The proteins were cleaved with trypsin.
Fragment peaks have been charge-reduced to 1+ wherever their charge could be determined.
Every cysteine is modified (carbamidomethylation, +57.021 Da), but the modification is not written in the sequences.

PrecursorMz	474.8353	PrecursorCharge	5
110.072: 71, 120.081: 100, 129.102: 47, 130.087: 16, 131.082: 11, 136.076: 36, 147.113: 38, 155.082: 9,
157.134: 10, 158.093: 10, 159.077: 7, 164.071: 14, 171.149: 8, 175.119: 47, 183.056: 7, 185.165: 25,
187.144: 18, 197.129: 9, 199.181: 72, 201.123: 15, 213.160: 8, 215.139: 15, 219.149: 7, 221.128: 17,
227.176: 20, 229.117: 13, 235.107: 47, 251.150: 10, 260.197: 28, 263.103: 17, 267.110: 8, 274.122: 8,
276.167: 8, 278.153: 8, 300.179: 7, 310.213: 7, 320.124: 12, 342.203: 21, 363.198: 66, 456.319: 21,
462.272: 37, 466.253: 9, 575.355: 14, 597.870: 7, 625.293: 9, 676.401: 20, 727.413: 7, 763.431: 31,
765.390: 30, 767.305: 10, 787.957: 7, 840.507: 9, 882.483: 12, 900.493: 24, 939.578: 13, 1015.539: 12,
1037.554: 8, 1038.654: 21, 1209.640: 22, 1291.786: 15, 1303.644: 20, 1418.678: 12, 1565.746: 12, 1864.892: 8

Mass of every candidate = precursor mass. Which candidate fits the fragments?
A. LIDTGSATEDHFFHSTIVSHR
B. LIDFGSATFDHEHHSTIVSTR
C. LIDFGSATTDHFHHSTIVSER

Option B. b and y ions that find a matching peak: 3 for A, 14 for B and 4 for C.

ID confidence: 99%
Identified fragments: 110.072: imm. H | 120.081: imm. F | 131.082: int(SA-28) | 158.093: y1-17 | 159.077: int(SA) | 175.119: y1 | 185.165: int(IV-28) | 187.144: int(TI-28) | 197.129: int(TI-18) | 199.181: a2 | 201.123: int(ID-28) | 213.160: int(IV) | 215.139: int(TI) | 227.176: b2 | 229.117: int(ID) | 235.107: int(DF-28) | 263.103: int(DF) | 267.110: int(HE) | 276.167: y2 | 320.124: int(DFG) | 342.203: b3 | 363.198: y3 | 462.272: y4 | 575.355: y5 | 676.401: y6 | 763.431: y7 | 882.483: y8-18 | 900.493: y8 | 1037.554: y9 | 1303.644: y11 | 1418.678: y12 | 1565.746: y13